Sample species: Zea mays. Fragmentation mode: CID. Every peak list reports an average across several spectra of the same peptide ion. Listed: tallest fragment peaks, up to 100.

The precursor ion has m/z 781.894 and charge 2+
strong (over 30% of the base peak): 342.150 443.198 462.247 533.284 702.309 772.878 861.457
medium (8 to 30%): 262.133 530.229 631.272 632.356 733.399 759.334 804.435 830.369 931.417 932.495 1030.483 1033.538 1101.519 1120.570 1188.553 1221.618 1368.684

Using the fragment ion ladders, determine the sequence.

Precursor m/z 781.894 at 2+ works out to 1561.773 Da neutral mass.

Stepping through the y ions from the C-terminus, beginning from water plus a proton (19.018):
y2 262.133: +243.115 = a gap that may be D + K, or G + W, or R + S (this step gives no order)
y4 462.247: +200.114 = a gap that may be L/I + S, or T + V (this step gives no order)
y5 533.284: +71.037 = A
y6 632.356: +99.072 = V
y7 733.399: +101.043 = T
y8 804.435: +71.036 = A
y9 861.457: +57.022 = G
y10 932.495: +71.038 = A
y11 1033.538: +101.043 = T
y12 1120.570: +87.032 = S
y13 1221.618: +101.048 = T
y14 1368.684: +147.066 = F
Step from the last y ion to MH+: 194.10 = a gap that may be G + H, or P + P (this step gives no order)

b series read N-terminus first; origin at a proton (1.007):
b 342.150: +341.143 = a gap of unknown composition
b 443.198: +101.048 = T
b 530.229: +87.031 = S
b 631.272: +101.043 = T
b 702.309: +71.037 = A
b 759.334: +57.025 = G
b 830.369: +71.035 = A
b 931.417: +101.048 = T
b 1030.483: +99.066 = V
b 1101.519: +71.036 = A
b 1188.553: +87.034 = S
Whole peptide (MH+, less water) minus the last b ion: 356.22 = a gap of unknown composition

Between the cleavages of b 1188.553 and y 262.133, by the precursor mass: 113.10 = L/I

The steps fix <194.10>FTSTAGATVASL<243.115>, where a mass stands for residues that they leave open. Any L could be I.

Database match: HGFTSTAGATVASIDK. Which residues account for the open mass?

- HG: calculated 194.080, observed 194.10
- DK: calculated 243.122, observed 243.115
Peptide mass: 1561.774 Da (calculated).

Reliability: almost certain, 98%
Explained peaks:
ion	m/z
precursor-H2O++	772.878
y4	462.247
y9	861.457
y5	533.284
b3	342.150
b7	702.309
b4	443.198
y10	932.495
b9	830.369
b5	530.229
b6	631.272
y7	733.399
y2	262.133
y12	1120.570
b12	1101.519
y13	1221.618
b11	1030.483
b10	931.417
y11	1033.538
y8	804.435
y14	1368.684
y6	632.356
b8	759.334
b13	1188.553